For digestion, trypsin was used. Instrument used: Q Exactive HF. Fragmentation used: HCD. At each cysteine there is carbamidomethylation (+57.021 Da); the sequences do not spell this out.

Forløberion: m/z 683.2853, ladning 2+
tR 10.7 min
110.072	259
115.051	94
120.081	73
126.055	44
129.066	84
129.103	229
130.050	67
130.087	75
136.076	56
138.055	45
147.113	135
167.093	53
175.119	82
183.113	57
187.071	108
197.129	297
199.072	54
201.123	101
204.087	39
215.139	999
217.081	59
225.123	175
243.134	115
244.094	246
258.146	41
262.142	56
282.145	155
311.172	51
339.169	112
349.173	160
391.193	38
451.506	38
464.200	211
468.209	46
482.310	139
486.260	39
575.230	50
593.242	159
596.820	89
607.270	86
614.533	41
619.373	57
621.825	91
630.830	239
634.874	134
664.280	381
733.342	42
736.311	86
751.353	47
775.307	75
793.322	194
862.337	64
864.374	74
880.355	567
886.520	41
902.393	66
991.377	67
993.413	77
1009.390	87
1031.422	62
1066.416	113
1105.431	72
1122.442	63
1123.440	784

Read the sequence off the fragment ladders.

The neutral mass calculated from the precursor m/z 683.2853 and charge 2+ is 1364.556 Da.

y ions, from the C-terminus, starting at water plus a proton (19.018):
y1 147.113: +128.095 = K
y2 262.142: +115.029 = D
y3 349.173: +87.031 = S
y4 464.200: +115.027 = D
y5 593.242: +129.042 = E
y6 664.280: +71.038 = A
y7 793.322: +129.042 = E
y8 880.355: +87.033 = S
y9 1009.390: +129.035 = E
y10 1066.416: +57.026 = G
y11 1123.440: +57.024 = G
Spacing between the final y ion and MH+: 242.12 = a gap that could be E + L/I, or K + N

So far the sequence reads [gap 242.12]GGESEAEDSDK, with masses in place of the unread parts.

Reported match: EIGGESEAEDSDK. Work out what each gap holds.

- EI: calculated 242.127, observed 242.12
The peptide's calculated mass is 1364.558 Da.

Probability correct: 99%
Annotation: 147.113 y1 | 262.142 y2 | 349.173 y3 | 464.200 y4 | 593.242 y5 | 664.280 y6 | 793.322 y7 | 880.355 y8 | 1009.390 y9 | 1066.416 y10 | 1123.440 y11 | 243.134 b2 | 129.103 y1-H2O | 130.087 y1-NH3 | 575.230 y5-H2O | 775.307 y7-H2O | 862.337 y8-H2O | 1105.431 y11-H2O | 225.123 b2-H2O | 282.145 b3-H2O | 339.169 b4-H2O | 468.209 b5-H2O | 215.139 a2 | 115.051 int. GG | 187.071 int. GE | 199.072 int. ES-H2O | 217.081 int. ES | 244.094 int. GGE